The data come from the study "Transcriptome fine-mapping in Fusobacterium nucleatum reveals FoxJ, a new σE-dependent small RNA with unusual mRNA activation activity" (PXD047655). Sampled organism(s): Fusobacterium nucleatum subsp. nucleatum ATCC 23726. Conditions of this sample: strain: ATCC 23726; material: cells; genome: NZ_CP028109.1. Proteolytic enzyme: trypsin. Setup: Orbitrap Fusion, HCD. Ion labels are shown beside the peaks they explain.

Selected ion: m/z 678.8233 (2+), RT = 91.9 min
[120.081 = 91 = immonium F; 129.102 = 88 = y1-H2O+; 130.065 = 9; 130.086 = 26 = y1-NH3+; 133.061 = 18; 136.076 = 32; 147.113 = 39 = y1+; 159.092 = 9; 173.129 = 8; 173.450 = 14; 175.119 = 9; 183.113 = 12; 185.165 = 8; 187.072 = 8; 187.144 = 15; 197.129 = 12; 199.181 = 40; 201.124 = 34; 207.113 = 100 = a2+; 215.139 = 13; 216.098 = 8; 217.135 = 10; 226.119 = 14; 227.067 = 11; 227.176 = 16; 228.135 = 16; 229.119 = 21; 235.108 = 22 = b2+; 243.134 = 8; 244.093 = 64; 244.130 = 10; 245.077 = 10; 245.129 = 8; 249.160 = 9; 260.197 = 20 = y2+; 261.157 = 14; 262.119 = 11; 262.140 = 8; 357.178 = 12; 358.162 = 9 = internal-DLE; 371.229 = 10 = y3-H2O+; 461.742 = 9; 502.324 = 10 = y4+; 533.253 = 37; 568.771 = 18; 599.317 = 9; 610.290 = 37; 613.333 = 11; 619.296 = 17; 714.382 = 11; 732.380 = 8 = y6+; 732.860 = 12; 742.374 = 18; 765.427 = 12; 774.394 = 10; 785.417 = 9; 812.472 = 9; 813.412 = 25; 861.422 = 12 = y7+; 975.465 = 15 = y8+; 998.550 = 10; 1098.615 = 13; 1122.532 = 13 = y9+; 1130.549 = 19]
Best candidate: SFFNEDDLEIK 0.99
Calculated mass: 1355.6245 Da
Precursor error: +5.6 ppm
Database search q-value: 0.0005
Protein: DNA polymerase III subunit gamma/tau (dnaX, D5RCU7)
Location: 445-455
Organism: Fusobacterium nucleatum
Neutral mass: 1355.632 Da